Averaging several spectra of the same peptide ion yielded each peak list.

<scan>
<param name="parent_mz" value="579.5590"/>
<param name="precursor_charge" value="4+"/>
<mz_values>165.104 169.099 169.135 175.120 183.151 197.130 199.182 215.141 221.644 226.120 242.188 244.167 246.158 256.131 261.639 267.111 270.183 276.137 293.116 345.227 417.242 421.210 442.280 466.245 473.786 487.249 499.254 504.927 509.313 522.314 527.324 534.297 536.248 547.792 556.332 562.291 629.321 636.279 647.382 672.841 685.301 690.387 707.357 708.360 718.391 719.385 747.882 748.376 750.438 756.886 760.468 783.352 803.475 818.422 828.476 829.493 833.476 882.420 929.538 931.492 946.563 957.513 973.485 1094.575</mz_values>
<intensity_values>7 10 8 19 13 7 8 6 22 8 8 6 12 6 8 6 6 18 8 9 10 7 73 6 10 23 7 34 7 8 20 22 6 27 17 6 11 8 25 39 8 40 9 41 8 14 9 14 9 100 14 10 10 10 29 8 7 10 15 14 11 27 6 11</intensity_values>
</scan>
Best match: (+43.01)-LLKEYLPASYHEGSKNPVAR
Reliability: confident
Formula: C104H163N29O31
Calculated monoisotopic mass: 2314.2070 Da
Cleavages seen: 14 of 19
Protein: Bifunctional aldehyde-alcohol dehydrogenase AdhE (adhE, P0A9Q7)
Protein's organism: Escherichia coli
Order taken from the database: L1-L2, K3-E4, G13-N16
Fragment annotation: 756.886 is y14^2; 442.280 is y4; 708.360 is y13^2; 690.387 is b5; 672.841 is y12^2; 504.927 is y14^3; 828.476 is y8; 547.792 is y10^2; 957.513 is y9; 534.297 is internal LKEY; 221.644 is y4^2; 527.324 is b4; 175.120 is y1; 748.376 is y14-17^2; 246.158 is y2; 629.321 is y11^2; 1094.575 is y10; 803.475 is b6; 169.099 is internal PA; 345.227 is y3; 747.882 is y14-18^2; 829.493 is y8 13C; 293.116 is internal EY; 169.135 is internal PV-28; 242.188 is a2; 685.301 is internal PASYHE; 421.210 is internal KEY; 197.130 is internal PV; 509.313 is b4-18; 267.111 is internal HE; 270.183 is b2; 256.131 is internal PAS

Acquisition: The sample analysed here came from Escherichia coli. Fragmentation type: HCD.